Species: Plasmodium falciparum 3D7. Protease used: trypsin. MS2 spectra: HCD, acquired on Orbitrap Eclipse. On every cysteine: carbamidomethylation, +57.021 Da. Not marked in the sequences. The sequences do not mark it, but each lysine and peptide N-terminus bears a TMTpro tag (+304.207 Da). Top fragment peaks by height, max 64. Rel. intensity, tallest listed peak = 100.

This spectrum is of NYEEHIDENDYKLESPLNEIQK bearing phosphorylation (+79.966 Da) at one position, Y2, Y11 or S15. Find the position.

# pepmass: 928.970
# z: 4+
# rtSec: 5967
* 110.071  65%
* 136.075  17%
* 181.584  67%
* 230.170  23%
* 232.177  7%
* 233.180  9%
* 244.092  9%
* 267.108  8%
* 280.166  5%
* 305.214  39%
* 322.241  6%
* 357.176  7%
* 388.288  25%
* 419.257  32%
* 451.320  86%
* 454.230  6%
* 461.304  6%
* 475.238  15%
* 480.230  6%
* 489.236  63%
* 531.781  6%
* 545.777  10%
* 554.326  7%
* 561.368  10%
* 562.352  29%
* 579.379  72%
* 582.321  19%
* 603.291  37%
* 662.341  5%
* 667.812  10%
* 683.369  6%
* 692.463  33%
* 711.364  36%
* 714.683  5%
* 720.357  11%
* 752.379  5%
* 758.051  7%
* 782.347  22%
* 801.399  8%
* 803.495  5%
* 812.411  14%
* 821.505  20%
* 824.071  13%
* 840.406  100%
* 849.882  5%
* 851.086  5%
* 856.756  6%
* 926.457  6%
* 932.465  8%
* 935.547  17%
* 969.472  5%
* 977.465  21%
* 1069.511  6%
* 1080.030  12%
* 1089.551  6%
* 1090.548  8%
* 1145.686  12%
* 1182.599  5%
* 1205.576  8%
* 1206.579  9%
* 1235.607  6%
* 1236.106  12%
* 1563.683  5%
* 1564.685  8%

It is on S15, making the peptide NYEEHIDENDYKLES[+79.9663]PLNEIQK. Judged by b12³⁺ at 720.357, b13³⁺ at 758.051 and b12²⁺ at 1080.030, the fit is to S15 and not to Y11. Judged by b5²⁺ at 489.236, b7²⁺ at 603.291 and b4 at 840.406, the fit is to S15 and not to Y2.

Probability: 99%
What each peak is: 110.071 immonium H, 136.075 immonium Y, 244.092 EN internal, 267.108 EH internal, 305.214 intact tag, 357.176 LNE internal, 419.257 b1, 451.320 y1, 454.230 PLNE internal, 480.230 b5-H2O²⁺, 489.236 b5²⁺, 545.777 b6²⁺, 554.326 a2, 561.368 y2-H2O, 562.352 y2-NH3, 579.379 y2, 582.321 b2, 603.291 b7²⁺, 667.812 b8²⁺, 683.369 a3, 692.463 y3, 711.364 b3, 720.357 b12³⁺, 758.051 b13³⁺, 782.347 b10²⁺, 803.495 y4-H2O, 812.411 a4, 821.505 y4, 840.406 b4, 935.547 y5, 977.465 b5, 1080.030 b12²⁺, 1090.548 b6, 1145.686 y7, 1205.576 b7, 1206.579 b7+i, 1235.607 b15-H3PO4²⁺, 1236.106 b15-H3PO4²⁺+i, 1563.683 b10, 1564.685 b10+i